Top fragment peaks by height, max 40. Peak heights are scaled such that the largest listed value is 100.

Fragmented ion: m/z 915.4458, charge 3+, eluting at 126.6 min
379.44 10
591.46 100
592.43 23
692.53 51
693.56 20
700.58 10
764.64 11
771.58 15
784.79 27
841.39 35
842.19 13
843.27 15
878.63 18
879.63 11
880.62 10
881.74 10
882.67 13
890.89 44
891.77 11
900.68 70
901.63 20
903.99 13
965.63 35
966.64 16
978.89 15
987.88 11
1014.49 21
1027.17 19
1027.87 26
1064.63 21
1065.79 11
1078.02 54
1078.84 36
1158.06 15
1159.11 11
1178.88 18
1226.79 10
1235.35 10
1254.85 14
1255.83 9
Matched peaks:
mz,ion
379.44,y3
591.46,y5
692.53,y6
878.63,y8
965.63,y9
1064.63,y10
987.88,y18++
700.58,b6
771.58,b7
900.68,b8
784.79,b14++
841.39,b15++
890.89,b16++
1027.17,b19++
1078.02,b20++
882.67,b8-H2O
592.43,y5 M+1
693.56,y6 M+1
879.63,y8 M+1
901.63,b8 M+1
966.64,y9 M+1
1065.79,y10 M+1
Candidate peptides: {"AEIVTE(cam)AEPEVDNLLVSDATPDGFR": "unlikely", "AE(cam)IVTEAEPEVDNLLVSDATPDGFR": "unlikely", "(cam)-AEIVTEAEPEVDNLLVSDATPDGFR": "unlikely"}
Too few site-determining ions to place the modification firmly.

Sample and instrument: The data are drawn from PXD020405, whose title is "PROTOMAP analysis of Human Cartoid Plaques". This sample is of Homo sapiens origin. Sample details: material: carotid atherosclerotic plaque tissue; clinical group: carotid atherosclerosis; method: SDS-PAGE in-gel tryptic digest, label-free LC-MS/MS; fraction: gel band 1. The proteins underwent trypsin digestion. Which fragmentation method? CID. Expect fragment mass errors of up to 0.5 m/z.